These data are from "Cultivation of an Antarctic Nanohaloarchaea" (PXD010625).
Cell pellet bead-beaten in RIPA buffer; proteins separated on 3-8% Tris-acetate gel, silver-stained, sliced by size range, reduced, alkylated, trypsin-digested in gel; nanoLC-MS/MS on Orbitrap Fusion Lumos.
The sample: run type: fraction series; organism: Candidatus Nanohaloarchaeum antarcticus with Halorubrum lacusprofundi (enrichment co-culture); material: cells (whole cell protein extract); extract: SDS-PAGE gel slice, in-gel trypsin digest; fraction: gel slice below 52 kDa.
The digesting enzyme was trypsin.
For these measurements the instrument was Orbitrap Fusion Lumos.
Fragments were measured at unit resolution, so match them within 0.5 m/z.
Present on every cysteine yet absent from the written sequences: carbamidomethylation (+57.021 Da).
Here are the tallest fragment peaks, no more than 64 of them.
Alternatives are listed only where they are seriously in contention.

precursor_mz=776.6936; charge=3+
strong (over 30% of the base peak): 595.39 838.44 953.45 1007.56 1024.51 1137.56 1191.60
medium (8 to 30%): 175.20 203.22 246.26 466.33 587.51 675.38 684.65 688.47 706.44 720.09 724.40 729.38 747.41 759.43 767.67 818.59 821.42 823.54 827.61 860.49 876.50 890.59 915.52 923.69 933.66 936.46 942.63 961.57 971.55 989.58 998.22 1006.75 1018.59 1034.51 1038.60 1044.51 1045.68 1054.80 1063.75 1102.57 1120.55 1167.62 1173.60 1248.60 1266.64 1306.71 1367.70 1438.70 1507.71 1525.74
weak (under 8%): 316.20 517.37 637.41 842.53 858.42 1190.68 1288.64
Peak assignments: 175.20 y1+, 203.22 b2+, 316.20 b3+, 466.33 y3+, 587.51 b11-H2O++, 595.39 y4+, 675.38 b6+, 684.65 y11++, 688.47 b13++, 706.44 y5-H2O+, 720.09 y12++, 724.40 y5+, 818.59 y14-H2O++, 821.42 y6-NH3+, 827.61 y14++, 838.44 y6+, 858.42 b16-H2O++, 890.59 b8+, 936.46 y7-NH3+, 942.63 y16++, 953.45 y7+, 961.57 b9+, 998.22 y17-H2O++, 1024.51 y8+, 1054.80 y18-H2O++, 1063.75 y18++, 1137.56 y9+, 1173.60 b11-H2O+, 1191.60 b11+, 1248.60 y10-H2O+, 1266.64 y10+, 1367.70 y11+, 1438.70 y12+, 1507.71 y13-H2O+, 1525.74 y13+
Putative IDs: {"AMLETEKSATELADNEEYQR": 0.99}
Modified residues: none
Calculated mass: 2327.0587 Da
Explained intensity: 69%
Bond coverage: 16 of 19
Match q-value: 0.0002
Measured neutral mass: 2327.059 Da
Residues whose order the peaks leave open: A1-M2, T5-E6, Y18-Q19